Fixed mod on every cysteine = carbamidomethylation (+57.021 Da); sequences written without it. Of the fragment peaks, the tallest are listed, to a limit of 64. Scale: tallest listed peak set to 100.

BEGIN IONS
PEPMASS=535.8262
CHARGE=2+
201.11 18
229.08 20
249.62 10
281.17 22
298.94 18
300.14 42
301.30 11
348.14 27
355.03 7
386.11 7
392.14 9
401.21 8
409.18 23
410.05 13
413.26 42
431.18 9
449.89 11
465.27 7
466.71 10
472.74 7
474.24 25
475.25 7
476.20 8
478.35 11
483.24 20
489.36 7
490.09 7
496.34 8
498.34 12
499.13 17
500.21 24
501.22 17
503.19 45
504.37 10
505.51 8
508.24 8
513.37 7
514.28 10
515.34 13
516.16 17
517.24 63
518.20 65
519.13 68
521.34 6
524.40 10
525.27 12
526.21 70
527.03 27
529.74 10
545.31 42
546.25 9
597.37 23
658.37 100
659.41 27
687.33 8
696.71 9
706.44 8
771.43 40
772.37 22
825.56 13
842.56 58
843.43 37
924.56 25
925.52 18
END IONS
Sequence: DLALLADLVK, very strong
Mods: none; Matched intensity: 49%; Cleavages seen: 7 of 9; From protein: Enoyl reductase (ER) domain-containing protein (KP509_30G033700, A0A8T2R2X4); Taxon: Ceratopteris richardii
Marked peaks: {"y4": 474.24, "y5": 545.31, "y6": 658.37, "y7": 771.43, "y7^2+": 386.11, "y8": 842.56, "y9^2+": 478.35, "b2": 229.08, "b3": 300.14, "b4": 413.26, "b5": 526.21, "b6": 597.37, "b9": 924.56, "b5-18": 508.24, "a2": 201.11, "a5": 498.34, "b8 or y8-17": 825.56, "y4 iso1": 475.25, "y5 iso1": 546.25, "y6 iso1": 659.41, "y7 iso1": 772.37, "y8 iso1": 843.43, "b9 iso1": 925.52}

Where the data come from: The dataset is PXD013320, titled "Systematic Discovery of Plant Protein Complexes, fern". Organism: Ceratopteris richardii. Experimental condition: run type: fraction series; material: frond extract; extract: native extract, size exclusion chromatography. Protease: trypsin. Measured on Orbitrap Fusion. Expect fragment mass errors of up to 0.5 m/z.